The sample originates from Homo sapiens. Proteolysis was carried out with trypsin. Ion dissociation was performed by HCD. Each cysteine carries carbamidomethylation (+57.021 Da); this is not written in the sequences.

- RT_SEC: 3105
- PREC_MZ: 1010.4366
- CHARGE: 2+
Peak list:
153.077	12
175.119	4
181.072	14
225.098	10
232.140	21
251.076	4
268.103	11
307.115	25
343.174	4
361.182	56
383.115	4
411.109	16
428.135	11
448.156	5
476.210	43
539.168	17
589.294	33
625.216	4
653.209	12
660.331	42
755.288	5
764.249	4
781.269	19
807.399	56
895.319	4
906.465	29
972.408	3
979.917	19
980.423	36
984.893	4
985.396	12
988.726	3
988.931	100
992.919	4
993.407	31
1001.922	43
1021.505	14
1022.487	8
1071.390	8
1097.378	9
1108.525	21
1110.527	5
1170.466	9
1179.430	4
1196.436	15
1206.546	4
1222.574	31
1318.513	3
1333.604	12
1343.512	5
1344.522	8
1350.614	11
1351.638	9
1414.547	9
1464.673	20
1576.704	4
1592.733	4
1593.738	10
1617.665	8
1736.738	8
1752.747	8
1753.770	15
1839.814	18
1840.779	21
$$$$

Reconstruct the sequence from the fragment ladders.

Precursor m/z 1010.4366 at 2+ works out to 2018.859 Da neutral mass.

The y ladder begins at 19.018 (water plus a proton) and is read from the C-terminus:
y1 175.119: +156.101 = R
y2 232.140: +57.021 = G
y3 361.182: +129.042 = E
y4 476.210: +115.028 = D
y5 589.294: +113.084 = L/I
y6 660.331: +71.037 = A
y7 807.399: +147.068 = F
y8 906.465: +99.066 = V
y9 1021.505: +115.040 = D
y10 1108.525: +87.020 = S
y11 1222.574: +114.049 = N
y12 1350.614: +128.040 = Q
y13 1464.673: +114.059 = N
y14 1592.733: +128.060 = Q
y15 1752.747: +160.014 = C(+57.02)
Beyond the last y ion, up to the whole peptide (MH+): 267.12 = an unassigned stretch

b series, reading in from the N-terminus, initial value a proton (1.007):
b1 181.072: +180.065 = H with the terminal +43.01
b2 268.103: +87.031 = S
b3 428.135: +160.032 = C(+57.02)

Record: peptide (carb)-HSCQNQNSDVFALDEGR, matched; mass 2018.850 Da, calculated. Note that the steps do not separate L from I.

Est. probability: 99%
Peak annotations:
175.119 y1
232.140 y2
361.182 y3
476.210 y4
589.294 y5
660.331 y6
807.399 y7
906.465 y8
1021.505 y9
1108.525 y10
1222.574 y11
1350.614 y12
1464.673 y13
1592.733 y14
1752.747 y15
181.072 b1
268.103 b2
428.135 b3
343.174 y3-H2O
1333.604 y12-NH3
539.168 b4-NH3
653.209 b5-NH3
781.269 b6-NH3
895.319 b7-NH3
1097.378 b9-NH3
1196.436 b10-NH3
1343.512 b11-NH3
1414.547 b12-NH3
153.077 a1
1001.922 prec-NH3 2+
1344.522 b11-NH3 M+1